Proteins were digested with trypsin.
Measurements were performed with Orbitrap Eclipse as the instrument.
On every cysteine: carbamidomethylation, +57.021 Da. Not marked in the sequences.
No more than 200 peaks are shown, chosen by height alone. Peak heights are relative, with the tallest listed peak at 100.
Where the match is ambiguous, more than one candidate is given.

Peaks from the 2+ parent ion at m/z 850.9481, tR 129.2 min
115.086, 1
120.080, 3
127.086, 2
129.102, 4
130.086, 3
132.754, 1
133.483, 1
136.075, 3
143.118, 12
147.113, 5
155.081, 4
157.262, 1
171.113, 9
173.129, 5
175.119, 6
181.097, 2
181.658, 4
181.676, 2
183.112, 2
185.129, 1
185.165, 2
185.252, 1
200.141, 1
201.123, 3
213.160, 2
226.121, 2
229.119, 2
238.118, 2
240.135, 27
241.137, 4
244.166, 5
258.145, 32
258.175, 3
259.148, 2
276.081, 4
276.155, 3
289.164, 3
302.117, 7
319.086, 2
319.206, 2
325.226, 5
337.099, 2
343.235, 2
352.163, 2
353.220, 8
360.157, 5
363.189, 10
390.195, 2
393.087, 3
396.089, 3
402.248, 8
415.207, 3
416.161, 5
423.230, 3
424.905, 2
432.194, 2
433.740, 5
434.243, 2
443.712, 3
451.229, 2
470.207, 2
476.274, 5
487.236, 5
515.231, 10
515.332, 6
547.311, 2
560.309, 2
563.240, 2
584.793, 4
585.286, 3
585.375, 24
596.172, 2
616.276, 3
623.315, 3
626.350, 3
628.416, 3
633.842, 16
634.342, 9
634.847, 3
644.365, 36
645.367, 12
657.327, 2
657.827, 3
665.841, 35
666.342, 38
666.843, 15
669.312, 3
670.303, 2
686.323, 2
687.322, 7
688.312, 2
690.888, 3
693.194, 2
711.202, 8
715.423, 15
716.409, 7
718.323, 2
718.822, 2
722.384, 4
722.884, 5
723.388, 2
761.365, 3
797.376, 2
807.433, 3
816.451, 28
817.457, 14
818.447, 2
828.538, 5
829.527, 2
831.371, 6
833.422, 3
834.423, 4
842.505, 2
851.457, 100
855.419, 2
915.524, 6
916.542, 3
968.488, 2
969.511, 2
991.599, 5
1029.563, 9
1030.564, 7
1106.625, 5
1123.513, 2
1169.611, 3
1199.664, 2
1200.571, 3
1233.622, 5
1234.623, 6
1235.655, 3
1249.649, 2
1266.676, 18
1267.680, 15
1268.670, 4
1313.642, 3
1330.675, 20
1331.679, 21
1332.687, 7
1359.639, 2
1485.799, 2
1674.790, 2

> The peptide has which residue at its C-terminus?
It is lysine (K).

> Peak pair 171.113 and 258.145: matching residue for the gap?
Spacing 87.032 -> serine (S), residue mass 87.032.

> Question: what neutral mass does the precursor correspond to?
The value is 1699.882 Da, the product of (m/z − 1.00728) and 2.

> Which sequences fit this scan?
GISLPGM[+15.9949]NVTAPALSEK, probability 99%

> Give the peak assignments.
| m/z | ion |
|---|---|
| 147.113 | y1 |
| 276.155 | y2 |
| 363.189 | y3 |
| 476.274 | y4 |
| 547.311 | y5 |
| 644.365 | y6 |
| 816.451 | y8 |
| 915.524 | y9 |
| 1029.563 | y10 |
| 1233.622 | y12 |
| 1330.675 | y13 |
| 665.841 | y13++ |
| 722.384 | y14++ |
| 171.113 | b2 |
| 258.145 | b3 |
| 129.102 | y1-H2O |
| 130.086 | y1-NH3 |
| 626.350 | y6-H2O |
| 1266.676 | y13-CH4SO |
| 1313.642 | y13-NH3 |
| 633.842 | y13-CH4SO++ |
| 657.327 | y13-NH3++ |
| 240.135 | b3-H2O |
| 353.220 | b4-H2O |
| 968.488 | b10-H2O |
| 143.118 | a2 |
| 127.086 | int. PG-CO |
| 155.081 | int. PG |
| 173.129 | int. IS-CO |
| 183.112 | int. IS-H2O |
| 185.129 | int. AL |
| 201.123 | int. IS |
| 302.117 | int. PGM[+15.9949] |
| 416.161 | int. PGM[+15.9949]N |
| 515.231 | int. PGM[+15.9949]NV |
| 616.276 | int. PGM[+15.9949]NVT |
| 241.137 | b3-H2O isotope |
| 259.148 | b3 isotope |
| 634.342 | y13-CH4SO++ isotope |
| 634.847 | y13-CH4SO++ 2nd isotope |
| 645.367 | y6 isotope |
| 657.827 | y13-NH3++ isotope |
| 666.342 | y13++ isotope |
| 666.843 | y13++ 2nd isotope |
| 722.884 | y14++ isotope |
| 723.388 | y14++ 2nd isotope |
| 817.457 | y8 isotope |
| 1030.564 | y10 isotope |
| 1234.623 | y12 isotope |
| 1267.680 | y13-CH4SO isotope |
| 1331.679 | y13 isotope |
| 1332.687 | y13 2nd isotope |